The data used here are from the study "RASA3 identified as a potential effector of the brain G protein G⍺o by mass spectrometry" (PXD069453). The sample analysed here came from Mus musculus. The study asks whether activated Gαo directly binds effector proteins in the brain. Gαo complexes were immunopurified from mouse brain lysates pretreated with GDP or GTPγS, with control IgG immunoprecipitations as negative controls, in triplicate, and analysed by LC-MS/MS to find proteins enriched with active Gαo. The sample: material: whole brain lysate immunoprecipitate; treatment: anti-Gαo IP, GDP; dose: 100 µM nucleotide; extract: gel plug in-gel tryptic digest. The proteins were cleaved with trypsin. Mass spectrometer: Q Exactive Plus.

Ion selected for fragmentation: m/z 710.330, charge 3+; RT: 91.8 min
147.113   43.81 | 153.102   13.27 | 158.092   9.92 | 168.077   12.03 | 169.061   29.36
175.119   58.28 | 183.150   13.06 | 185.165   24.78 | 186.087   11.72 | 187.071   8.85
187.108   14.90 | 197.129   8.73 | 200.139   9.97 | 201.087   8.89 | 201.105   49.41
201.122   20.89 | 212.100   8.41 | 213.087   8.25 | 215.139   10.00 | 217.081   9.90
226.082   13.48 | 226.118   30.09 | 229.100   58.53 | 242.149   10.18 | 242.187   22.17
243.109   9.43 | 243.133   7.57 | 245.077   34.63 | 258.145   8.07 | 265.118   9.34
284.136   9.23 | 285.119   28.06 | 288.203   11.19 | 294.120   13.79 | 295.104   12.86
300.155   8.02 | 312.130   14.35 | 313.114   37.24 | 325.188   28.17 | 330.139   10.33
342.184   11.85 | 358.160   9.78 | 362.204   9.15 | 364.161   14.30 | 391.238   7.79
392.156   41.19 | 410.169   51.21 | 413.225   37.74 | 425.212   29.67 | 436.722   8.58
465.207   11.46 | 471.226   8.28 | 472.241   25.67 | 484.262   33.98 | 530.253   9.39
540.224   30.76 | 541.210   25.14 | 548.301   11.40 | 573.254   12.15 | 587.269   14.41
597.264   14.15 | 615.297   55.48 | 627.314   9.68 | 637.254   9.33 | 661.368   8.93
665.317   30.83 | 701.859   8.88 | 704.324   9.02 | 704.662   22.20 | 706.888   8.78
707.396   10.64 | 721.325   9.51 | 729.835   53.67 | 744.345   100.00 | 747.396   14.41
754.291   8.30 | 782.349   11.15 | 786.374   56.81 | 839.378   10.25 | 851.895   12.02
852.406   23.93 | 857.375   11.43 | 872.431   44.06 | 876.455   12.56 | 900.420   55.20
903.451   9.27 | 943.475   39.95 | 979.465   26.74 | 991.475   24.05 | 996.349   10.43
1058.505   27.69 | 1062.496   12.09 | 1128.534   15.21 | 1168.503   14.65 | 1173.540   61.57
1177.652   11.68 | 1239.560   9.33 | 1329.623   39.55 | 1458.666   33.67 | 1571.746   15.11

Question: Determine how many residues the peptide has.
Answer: Its length is 20 residues.

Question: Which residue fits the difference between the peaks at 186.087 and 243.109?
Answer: Between the peaks lies a gap of 57.022, matching glycine (G), for which the residue mass is 57.021.

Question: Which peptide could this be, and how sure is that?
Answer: QGGSPMIEGVDDAKEMAHTR - near certain, 99%

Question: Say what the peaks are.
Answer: y6 744.345 | y10 1173.540 | int. PM 229.100 | y1 175.119 | y14++ 786.374 | y5 615.297 | y16++ 900.420 | y13++ 729.835 | b5-NH3 410.169 | int. PM-CO 201.105 | y7 872.431 | y8 943.475 | y12 1329.623 | y3 413.225 | b4-NH3 313.114 | y4 484.262 | y13 1458.666 | y12++ 665.317 | b6-H2O 540.224 | b2-NH3 169.061 | y9 1058.505 | y8++ 472.241 | b6-NH3 541.210 | precursor-NH3+++ 704.662 | y14 1571.746 | b12-H2O 1168.503 | y10++ 587.269 | b4-H2O 312.130 | y6-NH3++ 364.161 | b3-NH3 226.082 | b2-H2O 168.077 | y15++ 851.895 | int. PMI 342.184 | b2 186.087 | b9 857.375 | b8-H2O 782.349 | b4 330.139 | b9-H2O 839.378 | int. IE-CO 215.139 | int. AK 200.139 | a2 158.092 | int. PMIEGV 627.314 | y13-NH3++ 721.325 | b3 243.109 | precursor-H2O+++ 704.324 | int. EG 187.071 | y7++ 436.722 | int. PMIE 471.226 | int. KE 258.145 | int. IEG 300.155 | int. IE 243.133